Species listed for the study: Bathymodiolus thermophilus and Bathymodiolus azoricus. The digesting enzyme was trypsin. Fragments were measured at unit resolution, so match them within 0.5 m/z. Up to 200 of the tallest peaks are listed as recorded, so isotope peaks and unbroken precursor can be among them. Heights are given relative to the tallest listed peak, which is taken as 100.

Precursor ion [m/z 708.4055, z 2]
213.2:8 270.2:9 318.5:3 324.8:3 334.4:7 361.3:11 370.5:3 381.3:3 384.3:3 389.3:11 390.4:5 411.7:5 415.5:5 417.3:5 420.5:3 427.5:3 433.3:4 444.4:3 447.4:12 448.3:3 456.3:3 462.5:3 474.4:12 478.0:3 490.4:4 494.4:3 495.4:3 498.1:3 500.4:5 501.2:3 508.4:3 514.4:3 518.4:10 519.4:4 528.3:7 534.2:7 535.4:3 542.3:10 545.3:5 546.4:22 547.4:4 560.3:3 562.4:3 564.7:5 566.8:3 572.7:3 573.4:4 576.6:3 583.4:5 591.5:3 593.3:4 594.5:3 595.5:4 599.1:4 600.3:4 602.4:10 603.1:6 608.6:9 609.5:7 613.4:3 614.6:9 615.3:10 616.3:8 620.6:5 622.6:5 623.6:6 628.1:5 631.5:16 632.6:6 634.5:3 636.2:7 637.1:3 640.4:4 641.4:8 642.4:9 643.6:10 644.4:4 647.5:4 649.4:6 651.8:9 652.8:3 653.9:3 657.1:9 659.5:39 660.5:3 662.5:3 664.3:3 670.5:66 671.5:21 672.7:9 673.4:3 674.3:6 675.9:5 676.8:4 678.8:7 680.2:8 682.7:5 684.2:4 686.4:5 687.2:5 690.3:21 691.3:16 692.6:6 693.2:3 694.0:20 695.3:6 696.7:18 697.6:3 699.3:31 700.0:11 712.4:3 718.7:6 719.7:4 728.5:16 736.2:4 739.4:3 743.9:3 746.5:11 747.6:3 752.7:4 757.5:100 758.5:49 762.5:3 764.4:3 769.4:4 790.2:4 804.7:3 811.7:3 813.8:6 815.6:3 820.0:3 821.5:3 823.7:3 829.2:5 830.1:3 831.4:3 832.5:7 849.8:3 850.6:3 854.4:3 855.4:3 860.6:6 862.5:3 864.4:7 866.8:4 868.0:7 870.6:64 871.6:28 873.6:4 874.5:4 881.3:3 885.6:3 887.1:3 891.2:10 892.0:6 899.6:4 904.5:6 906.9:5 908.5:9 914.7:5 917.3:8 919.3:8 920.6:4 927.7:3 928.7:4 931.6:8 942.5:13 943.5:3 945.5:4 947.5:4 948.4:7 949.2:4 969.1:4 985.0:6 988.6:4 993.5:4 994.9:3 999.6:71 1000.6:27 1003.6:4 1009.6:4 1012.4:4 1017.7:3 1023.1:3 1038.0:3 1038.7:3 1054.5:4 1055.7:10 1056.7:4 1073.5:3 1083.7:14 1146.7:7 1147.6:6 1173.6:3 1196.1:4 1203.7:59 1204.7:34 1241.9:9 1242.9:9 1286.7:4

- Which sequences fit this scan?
  #1 LVGFEISPVLWR [0.99]

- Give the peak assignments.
  y6 = 757.5, y8 = 999.6, y5 = 670.5, y7 = 870.6, y10 = 1203.7, y6 iso1 = 758.5, b6 = 659.5, y10 iso1 = 1204.7, prec-H2O^2 = 699.3, y7 iso1 = 871.6, y8 iso1 = 1000.6, b5 = 546.4, y5 iso1 = 671.5, a6 = 631.5, b7-H2O = 728.5, b9 = 942.5, y3 = 474.4, a4 = 389.3, y2 = 361.3, b7 = 746.5, a5 = 518.4, b10 = 1055.7, y10^2 = 602.4, b3 = 270.2, b11 = 1241.9, b6-H2O = 641.4, b2 = 213.2, y9 = 1146.7, y9 iso1 = 1147.6, b4 = 417.3, b5 iso1 = 547.4, y4 = 573.4, b10 iso1 = 1056.7, b6 iso1 = 660.5, b7 iso1 = 747.6, b9 iso1 = 943.5

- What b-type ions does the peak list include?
  b2, b3, b4, b5, b6, b7, b9, b10 and b11.

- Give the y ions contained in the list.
  y2, y3, y4, y5, y6, y7, y8, y9 and y10.

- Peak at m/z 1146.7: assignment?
  It is y9 at m/z 1146.7: the last 9 residues (FEISPVLWR), charge 1+.

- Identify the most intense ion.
  You are looking at y6 at m/z 757.5, which corresponds to the last 6 residues (SPVLWR), charge 1+.